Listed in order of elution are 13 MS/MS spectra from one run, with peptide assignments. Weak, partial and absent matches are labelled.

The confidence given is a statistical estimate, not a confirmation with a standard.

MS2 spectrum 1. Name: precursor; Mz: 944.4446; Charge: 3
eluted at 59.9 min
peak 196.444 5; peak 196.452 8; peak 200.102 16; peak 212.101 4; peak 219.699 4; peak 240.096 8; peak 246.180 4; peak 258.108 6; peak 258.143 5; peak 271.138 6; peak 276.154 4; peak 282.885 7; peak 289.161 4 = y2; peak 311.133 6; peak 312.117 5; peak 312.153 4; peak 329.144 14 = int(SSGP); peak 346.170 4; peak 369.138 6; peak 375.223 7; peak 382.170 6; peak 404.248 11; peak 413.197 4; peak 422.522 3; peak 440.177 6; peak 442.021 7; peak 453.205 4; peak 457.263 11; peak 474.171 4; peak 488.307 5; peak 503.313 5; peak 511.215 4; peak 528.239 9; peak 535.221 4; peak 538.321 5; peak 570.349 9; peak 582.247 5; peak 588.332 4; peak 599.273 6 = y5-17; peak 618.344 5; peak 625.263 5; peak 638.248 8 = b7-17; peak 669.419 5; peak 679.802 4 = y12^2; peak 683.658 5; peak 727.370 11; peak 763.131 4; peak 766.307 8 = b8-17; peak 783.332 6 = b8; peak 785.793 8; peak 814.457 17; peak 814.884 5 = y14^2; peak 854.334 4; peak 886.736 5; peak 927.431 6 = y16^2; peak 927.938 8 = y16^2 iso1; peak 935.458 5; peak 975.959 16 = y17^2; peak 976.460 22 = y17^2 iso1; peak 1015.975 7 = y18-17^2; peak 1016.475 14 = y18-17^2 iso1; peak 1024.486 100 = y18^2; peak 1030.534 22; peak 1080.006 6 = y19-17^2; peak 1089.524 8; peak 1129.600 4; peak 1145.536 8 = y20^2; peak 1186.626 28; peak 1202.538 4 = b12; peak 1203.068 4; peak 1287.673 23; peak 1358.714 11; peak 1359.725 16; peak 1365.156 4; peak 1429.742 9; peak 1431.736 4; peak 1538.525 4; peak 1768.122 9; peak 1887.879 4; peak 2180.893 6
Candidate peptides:
1) ASGPNNNQPPPQNRPPWMSSGPTENR picked at isotope +1	0.90
Bond coverage: 7 of 25

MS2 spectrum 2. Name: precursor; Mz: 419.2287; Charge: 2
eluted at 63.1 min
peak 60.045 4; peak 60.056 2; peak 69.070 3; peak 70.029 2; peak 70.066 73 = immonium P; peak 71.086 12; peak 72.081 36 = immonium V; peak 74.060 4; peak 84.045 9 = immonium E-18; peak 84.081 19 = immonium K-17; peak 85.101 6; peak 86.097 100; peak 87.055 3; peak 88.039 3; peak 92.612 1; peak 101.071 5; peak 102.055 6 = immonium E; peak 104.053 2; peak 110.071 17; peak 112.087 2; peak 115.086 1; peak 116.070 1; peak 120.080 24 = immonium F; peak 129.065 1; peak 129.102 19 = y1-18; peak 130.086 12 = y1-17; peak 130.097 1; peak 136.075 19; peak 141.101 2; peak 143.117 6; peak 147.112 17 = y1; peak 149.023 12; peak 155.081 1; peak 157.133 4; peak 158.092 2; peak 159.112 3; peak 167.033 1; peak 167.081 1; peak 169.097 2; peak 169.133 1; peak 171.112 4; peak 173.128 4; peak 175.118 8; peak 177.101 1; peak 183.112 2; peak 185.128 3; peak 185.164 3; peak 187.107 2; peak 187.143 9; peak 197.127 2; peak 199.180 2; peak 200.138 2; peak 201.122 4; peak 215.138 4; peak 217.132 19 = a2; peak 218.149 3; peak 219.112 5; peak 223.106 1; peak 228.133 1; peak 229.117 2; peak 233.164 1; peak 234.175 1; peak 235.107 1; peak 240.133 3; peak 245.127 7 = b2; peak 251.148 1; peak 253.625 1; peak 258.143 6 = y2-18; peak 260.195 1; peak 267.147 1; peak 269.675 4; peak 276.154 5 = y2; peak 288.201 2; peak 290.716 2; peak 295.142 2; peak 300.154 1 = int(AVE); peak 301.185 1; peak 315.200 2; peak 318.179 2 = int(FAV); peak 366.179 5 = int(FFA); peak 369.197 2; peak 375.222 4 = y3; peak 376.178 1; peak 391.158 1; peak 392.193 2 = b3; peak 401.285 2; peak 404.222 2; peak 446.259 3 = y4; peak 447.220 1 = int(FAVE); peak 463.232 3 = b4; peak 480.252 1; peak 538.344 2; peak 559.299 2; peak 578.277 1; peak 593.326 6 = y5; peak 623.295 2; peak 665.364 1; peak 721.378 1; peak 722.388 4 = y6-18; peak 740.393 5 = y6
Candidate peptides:
1) PFFAVEK	0.90
Bond coverage: 6 of 6

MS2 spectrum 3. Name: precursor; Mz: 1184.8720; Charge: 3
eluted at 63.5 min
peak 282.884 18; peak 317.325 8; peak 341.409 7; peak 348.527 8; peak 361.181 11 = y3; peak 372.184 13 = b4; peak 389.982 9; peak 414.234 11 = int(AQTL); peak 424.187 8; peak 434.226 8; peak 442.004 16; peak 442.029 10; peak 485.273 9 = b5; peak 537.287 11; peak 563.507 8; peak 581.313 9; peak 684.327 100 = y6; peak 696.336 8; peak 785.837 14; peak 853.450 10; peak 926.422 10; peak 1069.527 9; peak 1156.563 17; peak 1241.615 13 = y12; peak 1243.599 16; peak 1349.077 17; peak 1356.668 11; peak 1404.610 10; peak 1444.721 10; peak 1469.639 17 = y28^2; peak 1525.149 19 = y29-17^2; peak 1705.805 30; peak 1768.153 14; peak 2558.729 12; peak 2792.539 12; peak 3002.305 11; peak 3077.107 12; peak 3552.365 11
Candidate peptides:
1) AAQTLQNQAQQTAEGHAEDSDDVNGSSLPPEGER picked at isotope +2	0.55

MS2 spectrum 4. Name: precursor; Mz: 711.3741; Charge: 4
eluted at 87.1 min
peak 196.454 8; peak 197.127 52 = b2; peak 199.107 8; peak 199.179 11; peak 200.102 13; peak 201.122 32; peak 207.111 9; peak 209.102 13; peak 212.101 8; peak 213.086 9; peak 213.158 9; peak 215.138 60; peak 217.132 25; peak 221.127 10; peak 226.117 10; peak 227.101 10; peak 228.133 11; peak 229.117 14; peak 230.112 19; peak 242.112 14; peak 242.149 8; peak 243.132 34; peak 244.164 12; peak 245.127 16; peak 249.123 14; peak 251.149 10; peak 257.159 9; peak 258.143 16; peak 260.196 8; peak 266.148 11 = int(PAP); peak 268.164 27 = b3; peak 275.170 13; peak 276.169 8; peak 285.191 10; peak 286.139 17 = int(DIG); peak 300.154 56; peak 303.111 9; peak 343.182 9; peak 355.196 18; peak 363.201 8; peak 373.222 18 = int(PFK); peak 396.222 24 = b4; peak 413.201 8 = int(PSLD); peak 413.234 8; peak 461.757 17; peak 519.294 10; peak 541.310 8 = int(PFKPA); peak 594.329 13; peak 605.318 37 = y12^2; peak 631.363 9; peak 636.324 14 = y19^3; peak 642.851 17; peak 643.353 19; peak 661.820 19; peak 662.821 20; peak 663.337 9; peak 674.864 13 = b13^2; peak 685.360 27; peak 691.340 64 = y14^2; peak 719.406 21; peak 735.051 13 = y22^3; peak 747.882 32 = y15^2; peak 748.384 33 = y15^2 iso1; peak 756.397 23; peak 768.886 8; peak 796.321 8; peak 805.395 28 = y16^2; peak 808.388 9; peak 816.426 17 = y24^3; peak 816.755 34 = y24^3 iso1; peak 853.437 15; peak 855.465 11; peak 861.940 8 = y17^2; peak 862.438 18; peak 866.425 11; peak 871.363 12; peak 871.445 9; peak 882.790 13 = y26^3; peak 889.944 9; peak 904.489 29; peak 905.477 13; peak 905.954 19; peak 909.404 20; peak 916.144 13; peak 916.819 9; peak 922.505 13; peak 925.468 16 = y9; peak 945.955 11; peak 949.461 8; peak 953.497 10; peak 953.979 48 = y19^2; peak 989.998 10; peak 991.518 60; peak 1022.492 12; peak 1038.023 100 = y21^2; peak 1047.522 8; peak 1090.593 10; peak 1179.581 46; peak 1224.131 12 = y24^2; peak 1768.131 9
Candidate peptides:
1) PVAQPFKPAPSLDIGDAGRPSPAAPTER	0.90
Bond coverage: 12 of 27

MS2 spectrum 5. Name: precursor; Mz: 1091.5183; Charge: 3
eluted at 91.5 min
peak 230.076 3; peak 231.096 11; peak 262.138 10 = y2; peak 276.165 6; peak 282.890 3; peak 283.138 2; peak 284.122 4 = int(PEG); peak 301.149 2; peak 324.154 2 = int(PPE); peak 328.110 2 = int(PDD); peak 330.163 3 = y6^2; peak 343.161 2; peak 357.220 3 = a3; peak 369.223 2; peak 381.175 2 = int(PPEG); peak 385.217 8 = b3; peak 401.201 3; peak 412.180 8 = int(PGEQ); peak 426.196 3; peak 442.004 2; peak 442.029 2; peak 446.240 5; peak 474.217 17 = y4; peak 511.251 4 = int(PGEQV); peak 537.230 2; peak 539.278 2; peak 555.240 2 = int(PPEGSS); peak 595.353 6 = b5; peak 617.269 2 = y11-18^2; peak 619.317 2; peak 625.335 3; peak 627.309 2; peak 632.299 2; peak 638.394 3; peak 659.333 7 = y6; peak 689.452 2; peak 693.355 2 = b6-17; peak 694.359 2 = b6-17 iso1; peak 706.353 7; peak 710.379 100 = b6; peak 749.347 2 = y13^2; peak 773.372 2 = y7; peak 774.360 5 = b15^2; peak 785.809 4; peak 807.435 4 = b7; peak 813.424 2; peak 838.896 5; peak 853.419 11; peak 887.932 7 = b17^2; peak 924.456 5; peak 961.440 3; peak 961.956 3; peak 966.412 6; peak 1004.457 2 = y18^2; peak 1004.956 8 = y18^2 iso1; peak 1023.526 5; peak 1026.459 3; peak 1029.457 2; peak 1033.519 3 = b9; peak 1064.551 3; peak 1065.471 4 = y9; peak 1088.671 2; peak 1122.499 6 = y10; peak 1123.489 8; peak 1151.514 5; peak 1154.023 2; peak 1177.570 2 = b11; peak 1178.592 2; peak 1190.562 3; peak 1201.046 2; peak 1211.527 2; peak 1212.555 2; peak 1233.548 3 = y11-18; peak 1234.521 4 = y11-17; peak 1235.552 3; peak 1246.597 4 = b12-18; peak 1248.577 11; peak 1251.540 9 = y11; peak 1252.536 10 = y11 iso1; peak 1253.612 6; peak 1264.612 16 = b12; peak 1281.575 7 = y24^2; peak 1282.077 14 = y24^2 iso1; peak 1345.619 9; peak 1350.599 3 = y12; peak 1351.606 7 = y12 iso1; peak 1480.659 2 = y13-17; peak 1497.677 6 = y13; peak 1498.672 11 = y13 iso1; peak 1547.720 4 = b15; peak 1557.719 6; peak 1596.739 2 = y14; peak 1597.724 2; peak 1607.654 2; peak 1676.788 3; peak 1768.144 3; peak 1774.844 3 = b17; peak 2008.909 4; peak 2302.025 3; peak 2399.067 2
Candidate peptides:
1) RVEPLDPPEGSSPGEQVFVEGYENGKPDDK picked at isotope +1	0.45
2) RVEPLDPPEGSSPGEQ[+0.9840]VFVEGYENGKPDDK	0.35
3) RVEPLDPPEGSSPGEQVFVEGYEN[+0.9840]GKPDDK	0.05

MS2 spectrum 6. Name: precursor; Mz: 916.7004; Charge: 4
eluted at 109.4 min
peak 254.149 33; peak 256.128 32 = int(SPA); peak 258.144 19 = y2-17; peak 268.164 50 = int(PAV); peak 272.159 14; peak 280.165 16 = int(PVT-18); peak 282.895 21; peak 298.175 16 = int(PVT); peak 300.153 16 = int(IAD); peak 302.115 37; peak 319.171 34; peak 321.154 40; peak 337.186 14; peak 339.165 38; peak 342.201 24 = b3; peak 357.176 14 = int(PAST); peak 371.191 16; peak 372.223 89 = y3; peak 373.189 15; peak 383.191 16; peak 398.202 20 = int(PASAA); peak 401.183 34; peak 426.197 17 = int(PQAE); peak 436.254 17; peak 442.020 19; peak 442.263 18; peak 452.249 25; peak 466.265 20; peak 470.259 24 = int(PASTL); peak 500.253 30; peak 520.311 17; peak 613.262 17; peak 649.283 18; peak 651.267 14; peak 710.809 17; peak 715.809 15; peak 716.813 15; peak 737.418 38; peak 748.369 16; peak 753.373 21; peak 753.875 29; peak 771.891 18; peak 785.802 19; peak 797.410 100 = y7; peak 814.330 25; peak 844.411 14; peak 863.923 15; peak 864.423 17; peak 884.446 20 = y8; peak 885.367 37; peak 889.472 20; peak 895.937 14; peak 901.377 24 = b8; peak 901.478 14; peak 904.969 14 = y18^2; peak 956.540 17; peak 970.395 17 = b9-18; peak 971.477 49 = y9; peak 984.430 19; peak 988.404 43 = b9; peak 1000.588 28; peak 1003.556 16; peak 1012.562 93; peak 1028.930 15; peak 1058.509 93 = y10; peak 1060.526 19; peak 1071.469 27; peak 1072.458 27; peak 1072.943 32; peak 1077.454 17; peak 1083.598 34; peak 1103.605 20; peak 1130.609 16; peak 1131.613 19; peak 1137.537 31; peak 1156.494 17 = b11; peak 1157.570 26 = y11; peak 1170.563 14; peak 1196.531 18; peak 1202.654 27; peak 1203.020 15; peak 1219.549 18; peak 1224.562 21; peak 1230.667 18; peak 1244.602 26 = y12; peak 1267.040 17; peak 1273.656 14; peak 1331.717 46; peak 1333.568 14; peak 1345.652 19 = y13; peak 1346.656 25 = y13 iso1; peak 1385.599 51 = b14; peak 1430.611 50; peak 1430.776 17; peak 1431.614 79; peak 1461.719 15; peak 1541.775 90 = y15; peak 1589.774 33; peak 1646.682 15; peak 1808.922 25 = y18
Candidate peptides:
1) VEIADDEESPASAAPASTLPAVPVTSVSSSPQAEPQK picked at isotope +1	0.90
Bond coverage: 15 of 36

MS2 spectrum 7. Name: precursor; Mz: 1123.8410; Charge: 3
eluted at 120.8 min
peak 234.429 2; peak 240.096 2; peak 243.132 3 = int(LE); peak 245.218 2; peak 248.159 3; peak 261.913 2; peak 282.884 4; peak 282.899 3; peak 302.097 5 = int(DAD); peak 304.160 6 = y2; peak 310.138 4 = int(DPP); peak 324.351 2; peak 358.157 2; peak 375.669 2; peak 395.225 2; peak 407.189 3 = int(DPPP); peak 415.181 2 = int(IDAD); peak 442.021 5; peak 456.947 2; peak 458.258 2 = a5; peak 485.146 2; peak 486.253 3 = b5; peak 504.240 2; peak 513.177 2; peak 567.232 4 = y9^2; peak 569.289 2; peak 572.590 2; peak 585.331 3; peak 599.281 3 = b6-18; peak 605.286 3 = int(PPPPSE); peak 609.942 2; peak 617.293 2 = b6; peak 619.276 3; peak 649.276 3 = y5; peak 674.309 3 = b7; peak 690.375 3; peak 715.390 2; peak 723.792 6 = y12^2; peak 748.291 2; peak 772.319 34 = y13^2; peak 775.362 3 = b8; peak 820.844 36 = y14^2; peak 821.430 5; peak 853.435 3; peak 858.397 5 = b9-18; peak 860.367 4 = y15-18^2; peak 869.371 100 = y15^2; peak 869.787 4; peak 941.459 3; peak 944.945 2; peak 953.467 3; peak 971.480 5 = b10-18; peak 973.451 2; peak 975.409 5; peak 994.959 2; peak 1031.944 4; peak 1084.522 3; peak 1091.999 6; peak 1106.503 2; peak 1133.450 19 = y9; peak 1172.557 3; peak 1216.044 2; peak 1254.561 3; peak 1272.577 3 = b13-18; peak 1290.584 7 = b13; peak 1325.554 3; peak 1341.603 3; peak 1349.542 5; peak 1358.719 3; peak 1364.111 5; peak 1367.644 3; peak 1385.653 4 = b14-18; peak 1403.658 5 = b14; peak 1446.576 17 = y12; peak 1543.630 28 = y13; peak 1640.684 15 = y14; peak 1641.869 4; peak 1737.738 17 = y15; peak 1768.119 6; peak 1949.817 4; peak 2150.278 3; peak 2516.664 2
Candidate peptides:
1) ATALEMGTTIDADLP[+15.9949]DPPPPSEPEEESEEER picked at isotope +1	0.90
Bond coverage: 13 of 30

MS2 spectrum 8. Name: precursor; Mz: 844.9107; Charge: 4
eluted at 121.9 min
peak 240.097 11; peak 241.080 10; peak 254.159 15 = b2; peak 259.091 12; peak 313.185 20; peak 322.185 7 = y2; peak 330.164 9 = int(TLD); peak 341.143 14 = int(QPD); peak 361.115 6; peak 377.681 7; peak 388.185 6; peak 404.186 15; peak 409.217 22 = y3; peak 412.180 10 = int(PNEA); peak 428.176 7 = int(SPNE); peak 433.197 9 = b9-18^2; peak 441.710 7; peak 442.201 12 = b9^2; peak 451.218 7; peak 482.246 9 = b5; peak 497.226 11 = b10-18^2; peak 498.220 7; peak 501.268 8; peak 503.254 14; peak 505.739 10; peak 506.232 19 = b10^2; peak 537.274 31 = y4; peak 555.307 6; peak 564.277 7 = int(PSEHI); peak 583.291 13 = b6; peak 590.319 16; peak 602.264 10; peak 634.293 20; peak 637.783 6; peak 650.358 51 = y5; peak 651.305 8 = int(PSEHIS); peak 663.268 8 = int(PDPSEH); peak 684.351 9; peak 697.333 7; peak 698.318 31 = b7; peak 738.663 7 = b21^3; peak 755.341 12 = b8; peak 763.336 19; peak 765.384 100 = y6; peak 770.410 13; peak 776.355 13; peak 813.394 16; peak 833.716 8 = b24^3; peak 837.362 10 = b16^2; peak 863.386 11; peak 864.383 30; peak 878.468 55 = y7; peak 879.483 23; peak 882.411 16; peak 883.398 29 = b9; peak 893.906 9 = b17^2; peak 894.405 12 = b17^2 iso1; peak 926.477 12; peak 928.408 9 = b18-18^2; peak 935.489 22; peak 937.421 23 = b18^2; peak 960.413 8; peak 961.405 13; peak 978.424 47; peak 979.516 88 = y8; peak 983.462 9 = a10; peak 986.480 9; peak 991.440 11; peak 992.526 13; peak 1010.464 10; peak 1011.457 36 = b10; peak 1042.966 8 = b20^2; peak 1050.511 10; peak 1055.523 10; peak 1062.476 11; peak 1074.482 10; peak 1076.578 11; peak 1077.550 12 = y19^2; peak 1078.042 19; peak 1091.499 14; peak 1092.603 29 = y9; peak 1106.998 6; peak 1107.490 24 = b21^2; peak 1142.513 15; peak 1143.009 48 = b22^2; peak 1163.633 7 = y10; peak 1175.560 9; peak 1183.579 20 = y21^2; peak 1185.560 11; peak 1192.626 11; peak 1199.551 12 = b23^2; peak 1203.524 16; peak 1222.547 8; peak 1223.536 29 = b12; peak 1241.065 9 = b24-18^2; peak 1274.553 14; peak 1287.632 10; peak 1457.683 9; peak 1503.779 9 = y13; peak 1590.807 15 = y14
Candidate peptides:
1) RPGGNTN[+0.9840]GQQPDPSEHISPNEALTLDLQSFR	0.95
Bond coverage: 21 of 30

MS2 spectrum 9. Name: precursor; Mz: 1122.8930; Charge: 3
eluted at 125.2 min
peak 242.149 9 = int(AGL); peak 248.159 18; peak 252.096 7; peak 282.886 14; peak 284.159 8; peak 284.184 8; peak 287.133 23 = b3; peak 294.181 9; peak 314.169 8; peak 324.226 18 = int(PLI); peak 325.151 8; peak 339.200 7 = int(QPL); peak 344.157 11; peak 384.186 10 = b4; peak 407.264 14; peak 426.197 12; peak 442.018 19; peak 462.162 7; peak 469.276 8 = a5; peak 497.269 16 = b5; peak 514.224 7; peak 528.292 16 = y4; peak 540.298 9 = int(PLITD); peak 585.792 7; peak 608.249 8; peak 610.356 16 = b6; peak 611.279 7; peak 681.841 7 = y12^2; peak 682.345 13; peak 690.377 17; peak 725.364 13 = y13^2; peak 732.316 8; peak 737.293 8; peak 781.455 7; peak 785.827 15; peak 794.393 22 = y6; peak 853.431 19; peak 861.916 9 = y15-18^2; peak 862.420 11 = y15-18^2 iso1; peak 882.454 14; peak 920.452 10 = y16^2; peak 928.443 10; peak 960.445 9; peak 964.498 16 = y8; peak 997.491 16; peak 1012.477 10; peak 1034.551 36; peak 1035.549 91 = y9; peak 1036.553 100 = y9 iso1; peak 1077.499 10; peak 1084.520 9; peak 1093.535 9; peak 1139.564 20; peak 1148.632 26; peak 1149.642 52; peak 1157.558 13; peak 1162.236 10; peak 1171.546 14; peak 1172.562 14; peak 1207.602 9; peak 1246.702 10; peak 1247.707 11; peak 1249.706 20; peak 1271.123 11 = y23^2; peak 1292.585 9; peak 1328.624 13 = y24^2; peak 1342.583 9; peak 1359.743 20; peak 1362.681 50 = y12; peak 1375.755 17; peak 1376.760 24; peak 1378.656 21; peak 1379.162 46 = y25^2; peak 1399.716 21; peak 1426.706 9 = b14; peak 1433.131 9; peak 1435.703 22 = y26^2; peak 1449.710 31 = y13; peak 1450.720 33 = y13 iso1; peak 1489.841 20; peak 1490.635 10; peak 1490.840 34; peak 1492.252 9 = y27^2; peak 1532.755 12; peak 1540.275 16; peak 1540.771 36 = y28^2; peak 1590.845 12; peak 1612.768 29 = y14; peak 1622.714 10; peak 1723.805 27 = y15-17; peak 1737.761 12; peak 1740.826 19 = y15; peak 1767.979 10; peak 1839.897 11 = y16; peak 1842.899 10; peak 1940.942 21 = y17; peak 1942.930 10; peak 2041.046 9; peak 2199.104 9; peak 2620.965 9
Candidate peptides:
1) SAQPLITDN[+0.9840]LDGTVTVQYSPTEAGLHEMHIK	0.50

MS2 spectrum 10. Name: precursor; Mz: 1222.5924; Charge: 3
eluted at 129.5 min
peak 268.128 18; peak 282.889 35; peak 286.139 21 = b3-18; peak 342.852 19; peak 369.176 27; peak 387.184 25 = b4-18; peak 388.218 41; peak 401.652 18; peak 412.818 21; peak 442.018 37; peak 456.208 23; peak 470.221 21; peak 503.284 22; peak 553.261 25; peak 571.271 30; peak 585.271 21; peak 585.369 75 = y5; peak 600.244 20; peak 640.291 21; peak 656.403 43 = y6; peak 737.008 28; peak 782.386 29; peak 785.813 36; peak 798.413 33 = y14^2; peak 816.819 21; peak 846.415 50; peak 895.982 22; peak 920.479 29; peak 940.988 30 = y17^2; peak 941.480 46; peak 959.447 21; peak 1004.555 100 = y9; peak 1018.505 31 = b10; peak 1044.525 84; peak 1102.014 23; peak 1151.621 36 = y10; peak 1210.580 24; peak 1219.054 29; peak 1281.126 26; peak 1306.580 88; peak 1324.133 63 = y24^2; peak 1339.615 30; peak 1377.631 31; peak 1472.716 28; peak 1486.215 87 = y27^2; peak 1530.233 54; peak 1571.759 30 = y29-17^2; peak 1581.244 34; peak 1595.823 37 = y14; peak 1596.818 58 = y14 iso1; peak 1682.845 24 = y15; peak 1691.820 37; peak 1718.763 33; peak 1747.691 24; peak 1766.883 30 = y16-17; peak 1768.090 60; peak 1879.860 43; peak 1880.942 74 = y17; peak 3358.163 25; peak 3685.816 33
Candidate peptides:
1) TTTTTTSPNLPMSSYSNPTSPEFAFPNHAPSLIR picked at isotope +1	0.90
Bond coverage: 9 of 33

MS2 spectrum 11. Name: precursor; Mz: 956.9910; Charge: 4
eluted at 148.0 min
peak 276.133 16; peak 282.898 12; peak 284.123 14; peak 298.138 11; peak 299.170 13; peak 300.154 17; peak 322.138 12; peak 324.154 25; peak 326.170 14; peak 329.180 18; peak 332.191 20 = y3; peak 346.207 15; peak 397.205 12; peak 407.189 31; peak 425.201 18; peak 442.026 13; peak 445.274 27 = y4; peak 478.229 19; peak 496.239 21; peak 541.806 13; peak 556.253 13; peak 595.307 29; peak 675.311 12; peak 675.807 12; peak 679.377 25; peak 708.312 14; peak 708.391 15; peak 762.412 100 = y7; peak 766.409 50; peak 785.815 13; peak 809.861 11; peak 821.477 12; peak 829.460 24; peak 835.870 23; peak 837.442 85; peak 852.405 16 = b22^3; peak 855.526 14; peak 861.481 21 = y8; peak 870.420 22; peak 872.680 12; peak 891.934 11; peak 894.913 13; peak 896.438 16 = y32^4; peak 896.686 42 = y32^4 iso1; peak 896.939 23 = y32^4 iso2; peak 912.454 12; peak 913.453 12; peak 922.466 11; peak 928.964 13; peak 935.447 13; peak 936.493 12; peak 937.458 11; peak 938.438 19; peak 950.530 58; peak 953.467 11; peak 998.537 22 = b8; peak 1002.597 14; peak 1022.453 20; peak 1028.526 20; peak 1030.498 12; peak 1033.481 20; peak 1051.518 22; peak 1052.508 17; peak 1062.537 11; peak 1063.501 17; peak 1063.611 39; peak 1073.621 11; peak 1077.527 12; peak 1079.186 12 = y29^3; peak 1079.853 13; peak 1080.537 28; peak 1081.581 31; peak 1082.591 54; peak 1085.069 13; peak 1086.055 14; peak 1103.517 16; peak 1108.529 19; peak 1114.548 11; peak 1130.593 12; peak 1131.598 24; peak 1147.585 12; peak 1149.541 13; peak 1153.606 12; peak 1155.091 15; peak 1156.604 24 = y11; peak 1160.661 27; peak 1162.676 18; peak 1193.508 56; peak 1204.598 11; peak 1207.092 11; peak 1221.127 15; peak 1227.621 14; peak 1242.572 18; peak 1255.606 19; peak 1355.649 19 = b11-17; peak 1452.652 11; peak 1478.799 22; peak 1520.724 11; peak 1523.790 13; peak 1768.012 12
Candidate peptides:
1) IKPHIFFDDQMFHIEGAQELGTISAHVPYGIGQK picked at isotope +1	0.80
2) IKPHIFFDDQMFHIEGAQ[+0.9840]ELGTISAHVPYGIGQK	0.05

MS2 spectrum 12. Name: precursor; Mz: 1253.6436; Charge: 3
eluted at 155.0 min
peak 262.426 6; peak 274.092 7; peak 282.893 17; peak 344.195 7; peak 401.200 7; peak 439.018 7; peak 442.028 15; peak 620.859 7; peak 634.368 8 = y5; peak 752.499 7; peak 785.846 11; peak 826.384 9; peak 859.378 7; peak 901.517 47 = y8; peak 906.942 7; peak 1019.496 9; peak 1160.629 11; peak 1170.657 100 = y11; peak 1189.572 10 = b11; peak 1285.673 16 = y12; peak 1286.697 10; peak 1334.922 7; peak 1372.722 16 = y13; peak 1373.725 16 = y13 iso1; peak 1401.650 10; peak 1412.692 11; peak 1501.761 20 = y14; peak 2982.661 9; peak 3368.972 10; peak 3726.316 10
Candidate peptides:
1) TIQNTFSSPVNDFTMILFTVESDPTAPAVVNFVR picked at isotope +1	0.55

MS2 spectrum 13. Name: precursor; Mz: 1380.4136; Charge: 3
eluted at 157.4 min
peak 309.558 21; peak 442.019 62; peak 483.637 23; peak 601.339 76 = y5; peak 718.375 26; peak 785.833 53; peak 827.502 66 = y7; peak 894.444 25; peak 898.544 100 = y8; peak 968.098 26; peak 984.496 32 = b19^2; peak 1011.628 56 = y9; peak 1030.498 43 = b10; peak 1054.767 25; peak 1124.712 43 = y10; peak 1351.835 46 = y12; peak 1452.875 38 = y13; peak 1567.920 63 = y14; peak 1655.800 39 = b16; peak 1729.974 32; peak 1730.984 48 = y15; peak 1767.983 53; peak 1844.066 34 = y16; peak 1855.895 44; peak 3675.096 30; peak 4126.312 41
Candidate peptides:
1) EILSGTGDKEPQTEAVAQLAQELYN[+0.9840]TNLLIALIANLQR	0.85
2) EILSGTGDKEPQTEAVAQLAQELYNTNLLIALIANLQR picked at isotope +1	0.05
Bond coverage: 13 of 37

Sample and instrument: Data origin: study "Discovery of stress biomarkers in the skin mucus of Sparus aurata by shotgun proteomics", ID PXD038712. The sample analysed here came from Sparus aurata. Sample details: material: skin mucus; treatment: hypoxia. The peptides come from proteins digested with trypsin. Measurements were performed with Q Exactive as the instrument.